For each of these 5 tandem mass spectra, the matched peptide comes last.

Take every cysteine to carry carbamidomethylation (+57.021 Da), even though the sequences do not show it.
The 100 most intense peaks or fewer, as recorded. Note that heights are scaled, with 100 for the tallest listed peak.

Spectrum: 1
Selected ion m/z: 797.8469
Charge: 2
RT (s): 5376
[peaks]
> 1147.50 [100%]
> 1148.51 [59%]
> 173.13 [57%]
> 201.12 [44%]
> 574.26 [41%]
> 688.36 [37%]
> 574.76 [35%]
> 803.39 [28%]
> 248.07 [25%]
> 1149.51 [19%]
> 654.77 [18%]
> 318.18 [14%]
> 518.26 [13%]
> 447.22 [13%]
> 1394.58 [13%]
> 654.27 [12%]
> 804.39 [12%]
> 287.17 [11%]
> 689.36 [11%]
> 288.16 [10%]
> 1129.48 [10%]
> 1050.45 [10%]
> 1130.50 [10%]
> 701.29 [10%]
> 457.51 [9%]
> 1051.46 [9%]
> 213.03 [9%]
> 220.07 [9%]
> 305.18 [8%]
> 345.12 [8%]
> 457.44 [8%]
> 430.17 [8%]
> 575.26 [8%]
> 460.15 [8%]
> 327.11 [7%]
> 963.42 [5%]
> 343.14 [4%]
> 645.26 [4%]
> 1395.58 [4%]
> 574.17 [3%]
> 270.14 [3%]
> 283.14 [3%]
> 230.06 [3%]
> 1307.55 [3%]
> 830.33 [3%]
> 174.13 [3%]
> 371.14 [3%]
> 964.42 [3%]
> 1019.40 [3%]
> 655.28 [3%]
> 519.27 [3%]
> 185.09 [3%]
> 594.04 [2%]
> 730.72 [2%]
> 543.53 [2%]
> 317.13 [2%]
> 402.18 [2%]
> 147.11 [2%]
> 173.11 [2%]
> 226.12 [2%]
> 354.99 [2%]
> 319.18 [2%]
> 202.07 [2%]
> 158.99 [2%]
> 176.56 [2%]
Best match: SISCPSCN[+0.9840]GLAEGNK
ID confidence: 99%
Also possible: -
Modified residues: deamidation on N8 | Mass error: +1.8 ppm
Labelled peaks: y1 = 147.11, a2 = 173.13, a2 13C = 174.13, int PS = 185.09, b2 = 201.12, int SC-CO = 220.07, int SC-H2O = 230.06, int SC = 248.07, b3-H2O = 270.14, b3 = 288.16, y3 = 318.18, y3 13C = 319.18, int SCP-H2O = 327.11, int SCP = 345.12, b4-H2O = 430.17, y4 = 447.22, int PSCN[+0.9840] = 460.15, y5 = 518.26, y11^2 = 574.26, y11^2 13C = 574.76, y11^2 13C2 = 575.26, y12-H2O^2 = 645.26, y12^2 = 654.27, y12^2 13C = 654.77, y12^2 13C2 = 655.28, y7 = 688.36, y7 13C = 689.36, y8 = 803.39, y8 13C = 804.39, y9 = 963.42, y9 13C = 964.42, y10 = 1050.45, y10 13C = 1051.46, y11 = 1147.50, y11 13C = 1148.51, y11 13C2 = 1149.51

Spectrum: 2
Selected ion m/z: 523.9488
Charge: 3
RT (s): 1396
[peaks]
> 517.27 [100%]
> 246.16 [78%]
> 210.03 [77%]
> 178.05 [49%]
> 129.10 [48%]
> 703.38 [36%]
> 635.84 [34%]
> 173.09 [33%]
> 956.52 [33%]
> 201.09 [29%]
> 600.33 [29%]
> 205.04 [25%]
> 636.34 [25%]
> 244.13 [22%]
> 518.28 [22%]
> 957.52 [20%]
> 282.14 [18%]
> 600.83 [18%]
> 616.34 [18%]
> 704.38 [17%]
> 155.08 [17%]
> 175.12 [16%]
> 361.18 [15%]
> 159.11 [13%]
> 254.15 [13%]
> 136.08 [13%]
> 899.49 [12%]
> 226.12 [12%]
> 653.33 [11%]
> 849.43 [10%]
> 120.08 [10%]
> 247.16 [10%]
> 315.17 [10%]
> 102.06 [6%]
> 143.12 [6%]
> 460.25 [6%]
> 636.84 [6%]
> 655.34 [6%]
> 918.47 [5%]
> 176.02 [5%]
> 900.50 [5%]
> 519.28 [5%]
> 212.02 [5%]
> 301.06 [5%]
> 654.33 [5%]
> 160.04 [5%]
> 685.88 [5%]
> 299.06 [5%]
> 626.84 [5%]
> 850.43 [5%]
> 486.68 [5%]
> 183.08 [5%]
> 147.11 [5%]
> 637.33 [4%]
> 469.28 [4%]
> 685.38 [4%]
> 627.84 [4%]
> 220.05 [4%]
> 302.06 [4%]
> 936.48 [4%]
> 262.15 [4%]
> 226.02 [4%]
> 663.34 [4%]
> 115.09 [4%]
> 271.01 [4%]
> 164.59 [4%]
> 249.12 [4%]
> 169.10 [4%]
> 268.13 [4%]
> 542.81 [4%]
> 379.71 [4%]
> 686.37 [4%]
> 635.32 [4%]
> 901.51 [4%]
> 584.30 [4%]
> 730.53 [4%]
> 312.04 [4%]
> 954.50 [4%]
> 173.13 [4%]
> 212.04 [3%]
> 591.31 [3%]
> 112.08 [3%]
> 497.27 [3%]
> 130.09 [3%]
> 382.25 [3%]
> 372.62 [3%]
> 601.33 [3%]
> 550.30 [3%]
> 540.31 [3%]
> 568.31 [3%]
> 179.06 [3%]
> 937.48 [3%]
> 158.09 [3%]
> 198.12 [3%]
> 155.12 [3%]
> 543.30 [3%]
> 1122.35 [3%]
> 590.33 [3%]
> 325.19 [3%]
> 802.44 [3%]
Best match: EAVAN[+0.9840]KGPVSVGVDAR
ID confidence: 99%
Also possible: -
Modified residues: deamidation on N5 | Mass error: +5.6 ppm
Labelled peaks: a1 = 102.06, int GP = 155.08, y1-NH3 = 158.09, a2 = 173.09, y1 = 175.12, b2-H2O = 183.08, b2 = 201.09, int N[+0.9840]K = 244.13, y2 = 246.16, y2 13C = 247.16, int GPV = 254.15, b3-H2O = 282.14, int AN[+0.9840]K = 315.17, y3 = 361.18, int KGPV = 382.25, y4 = 460.25, y5 = 517.27, y5 13C = 518.28, y5 13C2 = 519.28, y11^2 = 542.81, y12-H2O^2 = 591.31, y12^2 = 600.33, y12^2 13C = 600.83, y6 = 616.34, y13-H2O^2 = 626.84, y13^2 = 635.84, y13^2 13C = 636.34, y13^2 13C2 = 636.84, b7-H2O = 653.33, b7-H2O 13C = 654.33, y14^2 = 685.38, y14^2 13C = 685.88, y7 = 703.38, y7 13C = 704.38, y8 = 802.44, y9 = 899.49, y9 13C = 900.50, b10-H2O = 936.48, b10-H2O 13C = 937.48, b10 = 954.50, y10 = 956.52, y10 13C = 957.52

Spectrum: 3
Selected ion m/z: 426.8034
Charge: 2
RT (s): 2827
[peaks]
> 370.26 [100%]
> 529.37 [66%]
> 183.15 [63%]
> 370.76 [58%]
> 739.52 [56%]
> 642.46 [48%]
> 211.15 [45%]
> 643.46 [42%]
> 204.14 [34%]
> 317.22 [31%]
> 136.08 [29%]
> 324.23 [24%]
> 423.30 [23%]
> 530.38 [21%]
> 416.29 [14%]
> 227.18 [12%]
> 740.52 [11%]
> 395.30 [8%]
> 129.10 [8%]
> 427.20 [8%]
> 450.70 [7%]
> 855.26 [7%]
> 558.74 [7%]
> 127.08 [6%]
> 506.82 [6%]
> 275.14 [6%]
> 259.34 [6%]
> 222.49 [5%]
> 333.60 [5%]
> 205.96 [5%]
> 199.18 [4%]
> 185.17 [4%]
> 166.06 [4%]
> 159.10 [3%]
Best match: LPLLVIGK
ID confidence: 99%
Also possible: -
Modified residues: none | Mass error: +9.2 ppm
Labelled peaks: y1-H2O = 129.10, a2 = 183.15, int LL-CO = 199.18, y2 = 204.14, b2 = 211.15, int LL = 227.18, y3 = 317.22, b3 = 324.23, y7^2 = 370.26, y7^2 13C = 370.76, y4 = 416.29, int PLLV = 423.30, y5 = 529.37, y5 13C = 530.38, y6 = 642.46, y7 = 739.52, y7 13C = 740.52

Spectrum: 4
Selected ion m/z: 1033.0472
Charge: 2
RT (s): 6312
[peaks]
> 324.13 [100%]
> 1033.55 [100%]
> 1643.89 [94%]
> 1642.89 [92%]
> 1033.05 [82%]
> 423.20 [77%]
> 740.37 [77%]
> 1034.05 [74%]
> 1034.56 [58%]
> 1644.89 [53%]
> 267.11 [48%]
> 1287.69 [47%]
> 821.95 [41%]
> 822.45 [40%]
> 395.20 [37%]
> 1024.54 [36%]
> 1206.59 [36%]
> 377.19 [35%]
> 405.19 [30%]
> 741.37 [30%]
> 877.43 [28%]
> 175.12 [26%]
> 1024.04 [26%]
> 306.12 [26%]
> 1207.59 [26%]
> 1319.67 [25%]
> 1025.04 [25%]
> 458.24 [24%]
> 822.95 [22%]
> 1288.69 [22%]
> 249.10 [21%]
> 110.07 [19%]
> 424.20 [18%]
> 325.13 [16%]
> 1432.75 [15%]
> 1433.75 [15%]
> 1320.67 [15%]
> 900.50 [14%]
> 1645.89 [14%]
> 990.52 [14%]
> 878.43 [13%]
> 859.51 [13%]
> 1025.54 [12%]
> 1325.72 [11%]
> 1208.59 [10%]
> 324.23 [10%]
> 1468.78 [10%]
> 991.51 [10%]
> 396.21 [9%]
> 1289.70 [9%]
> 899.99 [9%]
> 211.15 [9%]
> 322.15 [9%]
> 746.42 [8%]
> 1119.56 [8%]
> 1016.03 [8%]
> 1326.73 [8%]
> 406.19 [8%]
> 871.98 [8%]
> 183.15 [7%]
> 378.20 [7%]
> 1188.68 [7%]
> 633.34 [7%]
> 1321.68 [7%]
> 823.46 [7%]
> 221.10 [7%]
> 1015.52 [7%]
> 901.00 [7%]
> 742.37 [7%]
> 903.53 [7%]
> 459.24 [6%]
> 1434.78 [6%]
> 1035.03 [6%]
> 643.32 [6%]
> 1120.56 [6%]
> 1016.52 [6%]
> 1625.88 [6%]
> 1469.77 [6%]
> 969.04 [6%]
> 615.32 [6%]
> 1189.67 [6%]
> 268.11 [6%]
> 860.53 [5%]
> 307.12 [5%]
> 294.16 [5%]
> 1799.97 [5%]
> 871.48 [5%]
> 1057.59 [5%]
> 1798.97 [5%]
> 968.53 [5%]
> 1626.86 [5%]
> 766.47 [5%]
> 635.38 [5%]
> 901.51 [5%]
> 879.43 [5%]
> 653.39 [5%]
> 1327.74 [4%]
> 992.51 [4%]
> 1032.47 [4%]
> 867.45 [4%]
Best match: EHGVPILISEIHPGQPADR
ID confidence: 99%
Also possible: -
Modified residues: none | Mass error: +2.2 ppm
Labelled peaks: immonium H = 110.07, y1 = 175.12, int PI-CO = 183.15, int PI = 211.15, b2-H2O = 249.10, b2 = 267.11, b2 13C = 268.11, int HGV = 294.16, b3-H2O = 306.12, b3-H2O 13C = 307.12, b3 = 324.13, int PIL = 324.23, b3 13C = 325.13, a4 = 395.20, a4 13C = 396.21, b4-H2O = 405.19, b4-H2O 13C = 406.19, b4 = 423.20, b4 13C = 424.20, y4 = 458.24, y4 13C = 459.24, b6-H2O = 615.32, b6 = 633.34, y6 = 643.32, int PILISE = 653.39, y7 = 740.37, y7 13C = 741.37, y7 13C2 = 742.37, b7 = 746.42, y15^2 = 821.95, y15^2 13C = 822.45, y15^2 13C2 = 822.95, y15^2 13C3 = 823.46, b8 = 859.51, y16^2 = 871.48, y16^2 13C = 871.98, y8 = 877.43, y8 13C = 878.43, y8 13C2 = 879.43, y17^2 = 899.99, y17^2 13C = 900.50, y17^2 13C2 = 901.00, y17^2 13C3 = 901.51, y18^2 = 968.53, y9 = 990.52, precursor-H2O^2 = 1024.04, precursor-NH3^2 = 1024.54, precursor-NH3^2 13C = 1025.04, precursor-NH3^2 13C2 = 1025.54, precursor^2 = 1033.05, precursor^2 13C = 1033.55, precursor^2 13C2 = 1034.05, precursor^2 13C3 = 1034.56, y10 = 1119.56, y10 13C = 1120.56, b11 = 1188.68, y11 = 1206.59, y11 13C = 1207.59, y11 13C2 = 1208.59, y12 = 1319.67, y12 13C = 1320.67, y12 13C2 = 1321.68, b12 = 1325.72, b12 13C = 1326.73, b12 13C2 = 1327.74, y13 = 1432.75, y13 13C = 1433.75, y15-NH3 = 1625.88, y15 = 1642.89, y15 13C = 1643.89, y15 13C2 = 1644.89, y15 13C3 = 1645.89, y17 = 1798.97, y17 13C = 1799.97

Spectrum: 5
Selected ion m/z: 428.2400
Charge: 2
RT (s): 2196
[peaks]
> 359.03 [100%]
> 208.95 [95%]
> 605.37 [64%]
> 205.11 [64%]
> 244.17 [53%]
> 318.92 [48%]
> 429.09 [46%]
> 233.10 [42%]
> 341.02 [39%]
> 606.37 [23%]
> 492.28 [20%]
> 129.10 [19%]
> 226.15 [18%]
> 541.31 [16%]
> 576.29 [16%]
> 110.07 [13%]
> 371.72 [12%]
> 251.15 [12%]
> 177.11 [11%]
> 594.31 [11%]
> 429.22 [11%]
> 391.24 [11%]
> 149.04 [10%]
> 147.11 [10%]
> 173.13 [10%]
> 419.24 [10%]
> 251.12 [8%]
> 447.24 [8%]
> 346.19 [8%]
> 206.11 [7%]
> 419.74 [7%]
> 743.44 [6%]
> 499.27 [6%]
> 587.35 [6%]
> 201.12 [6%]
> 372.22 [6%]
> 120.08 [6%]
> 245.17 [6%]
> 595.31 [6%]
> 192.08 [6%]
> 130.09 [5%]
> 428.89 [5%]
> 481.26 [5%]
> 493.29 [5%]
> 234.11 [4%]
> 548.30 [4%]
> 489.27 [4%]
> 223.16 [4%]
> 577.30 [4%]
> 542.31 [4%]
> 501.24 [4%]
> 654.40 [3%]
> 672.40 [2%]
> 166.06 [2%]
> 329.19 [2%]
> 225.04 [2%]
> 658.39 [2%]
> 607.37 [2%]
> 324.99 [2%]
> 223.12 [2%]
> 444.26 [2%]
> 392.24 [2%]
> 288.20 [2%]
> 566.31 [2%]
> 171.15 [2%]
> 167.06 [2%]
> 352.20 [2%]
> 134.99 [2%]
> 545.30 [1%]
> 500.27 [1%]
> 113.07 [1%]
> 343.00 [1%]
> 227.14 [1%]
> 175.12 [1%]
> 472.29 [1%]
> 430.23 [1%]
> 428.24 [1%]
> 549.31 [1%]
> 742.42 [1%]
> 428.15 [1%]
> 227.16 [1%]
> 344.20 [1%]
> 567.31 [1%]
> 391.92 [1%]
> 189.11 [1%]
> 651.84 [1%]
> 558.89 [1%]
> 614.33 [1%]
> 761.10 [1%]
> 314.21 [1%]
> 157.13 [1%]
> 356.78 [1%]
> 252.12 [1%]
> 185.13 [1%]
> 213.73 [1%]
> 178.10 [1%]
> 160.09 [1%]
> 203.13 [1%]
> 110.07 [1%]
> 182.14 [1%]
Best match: [+42.0106]-AHLTFPK
ID confidence: 99%
Also possible: -
Modified residues: acetylation on the N-terminus | Mass error: +0.5 ppm
Labelled peaks: immonium H = 110.07, immonium F = 120.08, y1-H2O = 129.10, y1-NH3 = 130.09, y1 = 147.11, a2 = 223.12, y2-H2O = 226.15, y2-NH3 = 227.14, y2-H2O 13C = 227.16, b2-H2O = 233.10, b2-H2O 13C = 234.11, y2 = 244.17, y2 13C = 245.17, b2 = 251.12, b2 13C = 252.12, b3-H2O = 346.19, int HLT = 352.20, y6^2 = 371.72, y6^2 13C = 372.22, y3 = 391.24, y3 13C = 392.24, precursor-H2O^2 = 419.24, precursor-H2O^2 13C = 419.74, b4-H2O = 447.24, y4 = 492.28, y4 13C = 493.29, int HLTF = 499.27, int HLTF 13C = 500.27, y5-H2O = 587.35, b5-H2O = 594.31, b5-H2O 13C = 595.31, y5 = 605.37, y5 13C = 606.37, y5 13C2 = 607.37, y6 = 742.42

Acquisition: Sample organism: Homo sapiens. For digestion, trypsin was used. Fragmentation = HCD.